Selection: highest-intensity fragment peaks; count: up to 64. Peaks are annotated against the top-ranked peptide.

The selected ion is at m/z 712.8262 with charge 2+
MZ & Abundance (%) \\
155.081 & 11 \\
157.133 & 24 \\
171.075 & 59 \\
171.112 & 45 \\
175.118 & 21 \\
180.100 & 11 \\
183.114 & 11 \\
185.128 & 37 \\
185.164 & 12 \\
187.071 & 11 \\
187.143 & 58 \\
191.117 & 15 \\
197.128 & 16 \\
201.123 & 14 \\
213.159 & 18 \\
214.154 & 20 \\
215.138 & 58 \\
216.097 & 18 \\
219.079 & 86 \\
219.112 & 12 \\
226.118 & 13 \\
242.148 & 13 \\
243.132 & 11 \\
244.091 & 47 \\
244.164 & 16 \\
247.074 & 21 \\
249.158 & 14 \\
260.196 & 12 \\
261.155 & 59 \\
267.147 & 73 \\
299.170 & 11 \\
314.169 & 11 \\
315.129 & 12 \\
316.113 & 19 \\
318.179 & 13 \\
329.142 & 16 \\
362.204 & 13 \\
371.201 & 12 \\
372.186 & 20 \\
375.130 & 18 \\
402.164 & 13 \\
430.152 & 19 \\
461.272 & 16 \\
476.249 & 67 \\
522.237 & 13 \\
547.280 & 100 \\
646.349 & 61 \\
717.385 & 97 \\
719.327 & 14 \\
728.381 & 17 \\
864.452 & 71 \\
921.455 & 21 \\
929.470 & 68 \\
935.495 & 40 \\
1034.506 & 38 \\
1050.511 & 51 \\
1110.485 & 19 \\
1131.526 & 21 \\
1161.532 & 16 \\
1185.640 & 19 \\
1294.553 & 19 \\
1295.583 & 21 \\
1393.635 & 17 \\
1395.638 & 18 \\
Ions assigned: 261.155 is y2 +NK, 476.249 is y4 +SQ, 547.280 is y5 +A, 646.349 is y6 +V, 717.385 is y7 +A, 864.452 is y8 +F, 935.495 is y9 +A, 1050.511 is y10 +D, 247.074 is b2 +DM, 375.130 is b3 +Q, 371.201 is y3-H2O, 372.186 is y3-NH3, 1161.532 is y11-NH3, 219.079 is a2, 242.148 is internal AVA, 315.129 is internal QDA, 318.179 is internal FAV
Match: DMQDAFAVASQNK, firm, 99%
Calculated mass: 1423.6402 Da
Precursor error: -1.6 ppm
Intensity explained: 41%
Bond coverage: 9 of 12
Neutral mass: 1423.638 Da
Order not fixed by the main ion series: D1-M2, S10-Q11, N12-K13

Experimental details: The protease here was trypsin. Mass spectrometer: Q Exactive.